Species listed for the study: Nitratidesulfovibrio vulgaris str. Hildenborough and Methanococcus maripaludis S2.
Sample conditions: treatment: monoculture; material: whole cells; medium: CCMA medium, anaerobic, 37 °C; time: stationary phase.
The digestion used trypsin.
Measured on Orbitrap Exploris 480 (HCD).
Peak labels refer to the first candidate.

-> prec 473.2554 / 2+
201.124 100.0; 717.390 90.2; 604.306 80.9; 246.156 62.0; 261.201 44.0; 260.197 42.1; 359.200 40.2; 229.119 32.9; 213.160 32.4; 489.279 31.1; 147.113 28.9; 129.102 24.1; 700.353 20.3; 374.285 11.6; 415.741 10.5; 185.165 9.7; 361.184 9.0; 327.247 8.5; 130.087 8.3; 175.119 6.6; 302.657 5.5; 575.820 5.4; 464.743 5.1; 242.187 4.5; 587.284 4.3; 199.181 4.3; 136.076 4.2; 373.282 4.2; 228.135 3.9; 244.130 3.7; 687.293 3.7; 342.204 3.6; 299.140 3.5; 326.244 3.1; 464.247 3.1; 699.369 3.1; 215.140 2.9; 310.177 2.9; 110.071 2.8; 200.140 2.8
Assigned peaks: y1 at 175.119, y2 at 246.156, y3 at 361.184, y4 at 489.279, y5 at 604.306, y5++ at 302.657, y6 at 717.390, y6++ at 359.200, y7++ at 415.741, b2 at 229.119, b3 at 342.204, b6 at 700.353, y5-NH3 at 587.284, a2 at 201.124, p-H2O++ at 464.247, p-NH3++ at 464.743, int DK at 244.130
Best candidate: DIIDKDAR - 0.99
PTMs: none
Elemental formula: C39H68N12O15
Precursor error: +3.7 ppm
Explained intensity: 66%
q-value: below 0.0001
Protein: Glutamate--tRNA ligase (gltX, Q6LYI0)
Protein positions: 392-399
Taxon: Methanococcus maripaludis